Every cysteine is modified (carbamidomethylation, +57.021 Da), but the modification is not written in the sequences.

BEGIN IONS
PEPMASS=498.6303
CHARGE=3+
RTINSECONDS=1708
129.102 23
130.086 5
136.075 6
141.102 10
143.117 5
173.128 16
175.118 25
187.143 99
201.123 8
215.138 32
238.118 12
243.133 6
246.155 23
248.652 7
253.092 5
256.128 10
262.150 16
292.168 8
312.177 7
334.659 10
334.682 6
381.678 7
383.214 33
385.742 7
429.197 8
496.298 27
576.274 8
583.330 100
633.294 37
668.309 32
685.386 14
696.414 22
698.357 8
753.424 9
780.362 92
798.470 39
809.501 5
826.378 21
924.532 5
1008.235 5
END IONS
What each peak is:
* 175.118 = y1
* 312.177 = y2
* 383.214 = y3
* 496.298 = y4
* 248.652 = y4^2+
* 583.330 = y5
* 292.168 = y5^2+
* 696.414 = y6
* 809.501 = y7
* 924.532 = y8
* 129.102 = b2^2+
* 685.386 = b6
* 798.470 = b7
* 334.682 = b6-NH3^2+
* 429.197 = internal LEAD
Putative peptide: KKLEADLISIAHR, probability 99%
Modifications: none | Matched intensity: 40% | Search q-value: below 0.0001 | Source protein: Uncharacterized protein (Fjoh_0587, A5FMF0) | Protein positions: 3-15 | Organism: Flavobacterium johnsoniae | Neutral mass: 1492.869 Da

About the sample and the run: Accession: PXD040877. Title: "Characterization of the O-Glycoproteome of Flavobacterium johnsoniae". The material is from Flavobacterium johnsoniae UW101. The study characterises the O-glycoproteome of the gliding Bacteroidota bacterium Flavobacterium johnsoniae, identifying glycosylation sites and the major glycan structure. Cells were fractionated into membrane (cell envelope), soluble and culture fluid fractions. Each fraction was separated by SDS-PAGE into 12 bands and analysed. Recorded for this sample: strain: UW101; extract: SDS-PAGE gel bands, trypsin digest. Protease for the digest: trypsin. Measured on Orbitrap Fusion Lumos.